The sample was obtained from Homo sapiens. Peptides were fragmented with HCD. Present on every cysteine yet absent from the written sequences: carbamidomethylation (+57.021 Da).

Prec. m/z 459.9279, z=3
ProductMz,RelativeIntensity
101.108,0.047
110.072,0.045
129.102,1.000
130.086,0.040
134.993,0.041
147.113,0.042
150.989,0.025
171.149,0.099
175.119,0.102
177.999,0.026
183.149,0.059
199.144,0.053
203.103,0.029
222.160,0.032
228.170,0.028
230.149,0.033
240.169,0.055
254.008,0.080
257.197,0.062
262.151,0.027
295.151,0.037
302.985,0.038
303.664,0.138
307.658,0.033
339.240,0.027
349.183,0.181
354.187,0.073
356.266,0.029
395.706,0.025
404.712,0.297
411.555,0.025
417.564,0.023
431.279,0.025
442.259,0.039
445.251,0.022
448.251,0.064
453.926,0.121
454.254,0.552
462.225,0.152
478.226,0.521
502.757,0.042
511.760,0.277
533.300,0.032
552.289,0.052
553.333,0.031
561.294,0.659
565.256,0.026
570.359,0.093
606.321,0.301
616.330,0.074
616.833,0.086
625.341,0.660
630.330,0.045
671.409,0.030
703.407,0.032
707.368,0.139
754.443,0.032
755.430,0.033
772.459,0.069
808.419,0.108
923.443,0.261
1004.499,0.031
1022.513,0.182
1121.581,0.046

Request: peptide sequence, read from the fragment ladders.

From precursor m/z 459.9279 and charge 3+, the neutral mass comes to 1376.762 Da.

y ladder from the C-terminus, baseline water + proton = 19.018:
y1 175.119: +156.101 = R
y2 262.151: +87.032 = S
y3 349.183: +87.032 = S
y4 478.226: +129.043 = E
y5 606.321: +128.095 = K
y6 707.368: +101.047 = T
y7 808.419: +101.051 = T
y8 923.443: +115.024 = D
y9 1022.513: +99.070 = V
y10 1121.581: +99.068 = V
Beyond the last y ion, up to the whole peptide (MH+): 256.19 = a mass that would fit K + K

Series: b; read from: N-terminus; start: a proton (1.007):
b2 257.197: +256.190 = a mass that would fit K + K
b3 356.266: +99.069 = V
b5 570.359: +214.093 = a gap that may be D + V (this step gives no order)
b6 671.409: +101.050 = T
b7 772.459: +101.050 = T

Putting the steps together: (256.190 Da)VVDTTKESSR. This is not a full sequence.

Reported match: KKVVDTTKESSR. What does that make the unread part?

256.190: KK, 256.190 by calculation
Peptide mass: 1376.762 Da (calculated).

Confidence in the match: 0.99
Ion assignments: 175.119 = y1, 262.151 = y2, 349.183 = y3, 478.226 = y4, 606.321 = y5, 303.664 = y5++, 707.368 = y6, 354.187 = y6++, 808.419 = y7, 404.712 = y7++, 923.443 = y8, 462.225 = y8++, 1022.513 = y9, 511.760 = y9++, 1121.581 = y10, 561.294 = y10++, 625.341 = y11++, 257.197 = b2, 129.102 = b2++, 356.266 = b3, 228.170 = b4++, 570.359 = b5, 671.409 = b6, 772.459 = b7, 295.151 = y5-NH3++, 395.706 = y7-H2O++, 1004.499 = y9-H2O, 502.757 = y9-H2O++, 552.289 = y10-H2O++, 616.330 = y11-H2O++, 616.833 = y11-NH3++, 240.169 = b2-NH3, 339.240 = b3-NH3, 553.333 = b5-NH3, 754.443 = b7-H2O, 755.430 = b7-NH3, 101.108 = a1, 453.926 = precursor-H2O+++, 454.254 = precursor-NH3+++, 171.149 = internal VV-CO, 199.144 = internal VV, 203.103 = internal TT, 230.149 = internal TK